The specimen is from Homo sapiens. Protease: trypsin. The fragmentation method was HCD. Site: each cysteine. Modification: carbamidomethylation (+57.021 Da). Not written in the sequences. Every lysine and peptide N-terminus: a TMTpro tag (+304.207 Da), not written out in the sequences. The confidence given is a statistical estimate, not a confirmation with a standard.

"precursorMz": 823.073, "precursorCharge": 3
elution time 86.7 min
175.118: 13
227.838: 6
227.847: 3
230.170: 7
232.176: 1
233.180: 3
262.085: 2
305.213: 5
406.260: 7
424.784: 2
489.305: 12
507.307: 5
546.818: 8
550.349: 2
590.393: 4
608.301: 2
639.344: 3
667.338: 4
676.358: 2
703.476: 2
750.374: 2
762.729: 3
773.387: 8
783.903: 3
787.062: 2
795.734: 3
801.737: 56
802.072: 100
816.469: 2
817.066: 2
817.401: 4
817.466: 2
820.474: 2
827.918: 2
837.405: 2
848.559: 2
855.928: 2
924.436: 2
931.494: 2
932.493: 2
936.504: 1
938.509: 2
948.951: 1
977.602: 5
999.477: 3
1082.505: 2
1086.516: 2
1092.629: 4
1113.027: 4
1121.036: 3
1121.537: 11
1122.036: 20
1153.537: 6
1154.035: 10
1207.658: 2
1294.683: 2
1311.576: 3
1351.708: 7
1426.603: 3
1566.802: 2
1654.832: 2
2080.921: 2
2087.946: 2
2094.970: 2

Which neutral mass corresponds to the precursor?
2466.197 Da = 3 × (m/z − 1.00728).

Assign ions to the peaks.
175.118,y1 +R
848.559,y4 +QIK
424.784,y4++
977.602,y5 +E
489.305,y5++
1092.629,y6 +D
546.818,y6++
1207.658,y7 +D
1294.683,y8 +S
1351.708,y9 +G
676.358,y9++
1566.802,y11 +SQ
783.903,y11++
406.260,b1 +T
507.307,b2 +T
667.338,b3 +C
590.393,y2-NH3
703.476,y3-NH3
750.374,b4-CH4SO
837.405,b5-CH4SO
924.436,b6-CH4SO
1311.576,b10-CH4SO
1426.603,b11-CH4SO
639.344,a3
801.737,parent-CH4SO+++
817.066,parent-H2O+++
817.401,parent-NH3+++
305.213,intact tag
802.072,parent-CH4SO+++ 13C

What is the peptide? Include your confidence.
TTCM[Oxidation]SSQGSDDEQIKR
Match confidence: firm, 99%
Next best: none in contention

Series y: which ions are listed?
y1, y4, y5, y6, y7, y8, y9 and y11.